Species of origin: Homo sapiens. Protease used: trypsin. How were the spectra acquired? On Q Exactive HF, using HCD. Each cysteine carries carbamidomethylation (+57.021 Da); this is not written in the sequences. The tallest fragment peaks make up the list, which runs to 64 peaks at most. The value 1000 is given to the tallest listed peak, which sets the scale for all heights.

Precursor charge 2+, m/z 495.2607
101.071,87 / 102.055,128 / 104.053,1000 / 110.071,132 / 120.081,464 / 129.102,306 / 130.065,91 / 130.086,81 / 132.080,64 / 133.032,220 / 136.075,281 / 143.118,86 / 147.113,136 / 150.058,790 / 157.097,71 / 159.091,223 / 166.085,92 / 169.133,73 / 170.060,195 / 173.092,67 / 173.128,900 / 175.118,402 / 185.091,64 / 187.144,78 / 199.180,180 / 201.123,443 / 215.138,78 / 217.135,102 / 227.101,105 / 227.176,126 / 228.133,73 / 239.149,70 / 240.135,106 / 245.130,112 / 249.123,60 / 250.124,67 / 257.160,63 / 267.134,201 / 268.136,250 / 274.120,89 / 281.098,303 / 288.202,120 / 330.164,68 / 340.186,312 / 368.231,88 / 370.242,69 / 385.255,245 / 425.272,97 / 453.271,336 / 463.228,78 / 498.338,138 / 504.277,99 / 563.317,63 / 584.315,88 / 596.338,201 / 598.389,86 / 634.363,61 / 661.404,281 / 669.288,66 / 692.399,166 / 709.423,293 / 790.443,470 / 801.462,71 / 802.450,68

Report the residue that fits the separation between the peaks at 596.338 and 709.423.
The residue mass of leucine or isoleucine (L/I) is 113.084, which matches the gap of 113.085.

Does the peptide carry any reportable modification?
None.

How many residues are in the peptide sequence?
The peptide is 8 residues long.

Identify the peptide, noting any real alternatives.
1) KQPELLMM [0.95]

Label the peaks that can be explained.
| m/z | ion |
|---|---|
| 104.053 | Imm-M |
| 150.058 | y1 |
| 453.271 | internal PELL |
| 340.186 | internal PEL |
| 281.098 | y2 |
| 709.423 | b6 |
| 596.338 | b5 |
| 692.399 | b6-NH3 |
| 102.055 | Imm-E |
| 240.135 | b2-NH3 |
| 101.071 | Imm-Q |
| 239.149 | b2-H2O |
| 257.160 | b2 |

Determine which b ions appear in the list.
b2, b5 and b6.

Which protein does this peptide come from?
Kinesin-like protein KIF11 (KIF11, P52732), residues 954 to 961.

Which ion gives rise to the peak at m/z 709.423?
That's b6 at m/z 709.423, in other words the first 6 residues (KQPELL), charge 1+.